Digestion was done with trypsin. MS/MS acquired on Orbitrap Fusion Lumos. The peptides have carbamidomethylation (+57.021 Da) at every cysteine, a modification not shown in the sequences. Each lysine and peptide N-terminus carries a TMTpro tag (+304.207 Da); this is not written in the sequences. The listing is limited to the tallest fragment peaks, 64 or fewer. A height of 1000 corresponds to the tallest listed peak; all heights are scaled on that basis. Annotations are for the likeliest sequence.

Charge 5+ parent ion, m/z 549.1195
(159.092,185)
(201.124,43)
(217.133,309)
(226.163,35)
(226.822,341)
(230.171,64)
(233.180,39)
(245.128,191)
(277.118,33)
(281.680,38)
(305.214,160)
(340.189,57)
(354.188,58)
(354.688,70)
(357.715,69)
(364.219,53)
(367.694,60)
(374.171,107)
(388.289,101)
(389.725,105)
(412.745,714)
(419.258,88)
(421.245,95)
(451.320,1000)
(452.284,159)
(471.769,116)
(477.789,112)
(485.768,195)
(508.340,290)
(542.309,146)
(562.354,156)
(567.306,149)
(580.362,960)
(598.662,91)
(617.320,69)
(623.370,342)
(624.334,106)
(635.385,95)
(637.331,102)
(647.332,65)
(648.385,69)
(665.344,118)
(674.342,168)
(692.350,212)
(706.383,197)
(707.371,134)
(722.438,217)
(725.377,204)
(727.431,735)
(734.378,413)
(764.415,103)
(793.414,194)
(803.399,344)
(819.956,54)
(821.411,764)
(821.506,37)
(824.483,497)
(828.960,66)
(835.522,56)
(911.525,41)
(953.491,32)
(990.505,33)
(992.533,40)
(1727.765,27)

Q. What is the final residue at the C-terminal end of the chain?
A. Lysine, written K.

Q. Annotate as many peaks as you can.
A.
  451.320 y1 +K
  226.163 y1++
  508.340 y2 +G
  623.370 y3 +N[+0.9840]
  722.438 y4 +V
  835.522 y5 +I
  452.284 b1 +F
  567.306 b2 +D
  624.334 b3 +G
  725.377 b4 +T
  953.491 b6 +VE
  828.960 b10++
  598.662 b11+++ +H
  764.415 b16+++
  707.371 b4-H2O
  819.956 b10-H2O++
  305.214 whole tag

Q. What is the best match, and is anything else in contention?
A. FDGTVEVKDGHLIVN[+0.9840]GK - 99%